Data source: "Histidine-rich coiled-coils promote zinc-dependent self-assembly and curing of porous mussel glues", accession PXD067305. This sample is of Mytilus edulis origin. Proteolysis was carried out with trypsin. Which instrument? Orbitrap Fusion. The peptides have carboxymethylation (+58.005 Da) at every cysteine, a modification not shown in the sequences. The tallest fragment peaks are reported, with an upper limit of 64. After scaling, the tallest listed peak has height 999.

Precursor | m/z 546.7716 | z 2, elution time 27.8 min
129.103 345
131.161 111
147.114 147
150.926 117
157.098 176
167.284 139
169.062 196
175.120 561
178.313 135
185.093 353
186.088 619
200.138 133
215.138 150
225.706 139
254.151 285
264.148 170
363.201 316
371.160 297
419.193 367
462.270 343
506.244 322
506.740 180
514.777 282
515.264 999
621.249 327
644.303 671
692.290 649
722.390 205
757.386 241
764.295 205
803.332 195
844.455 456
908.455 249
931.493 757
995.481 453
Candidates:
* PSGEM[Oxidation]IVSTR | secure, 99%
Mods: oxidation on M5 | Molecular formula: C44H77N13O17S | Precursor error: +0.5 ppm | Bonds covered: 6 of 9 | Taxon: Mytilus edulis | Termini: one end was not made by the enzyme | Residues whose order the peaks leave open: G3-E4, M5-I6, S8-T9
Assigned peaks:
129.103 345 ?
131.161 111 ?
147.114 147 ?
150.926 117 ?
157.098 176 a2
167.284 139 ?
169.062 196 ?
175.120 561 y1
178.313 135 ?
185.093 353 b2
186.088 619 ?
200.138 133 ?
215.138 150 ?
225.706 139 ?
254.151 285 ?
264.148 170 ?
363.201 316 y3
371.160 297 b4
419.193 367 ?
462.270 343 y4
506.244 322 ?
506.740 180 ?
514.777 282 p-CH4SO++
515.264 999 ?
621.249 327 ?
644.303 671 ?
692.290 649 ?
722.390 205 y6
757.386 241 ?
764.295 205 ?
803.332 195 ?
844.455 456 y8-CH4SO
908.455 249 y8
931.493 757 y9-CH4SO
995.481 453 y9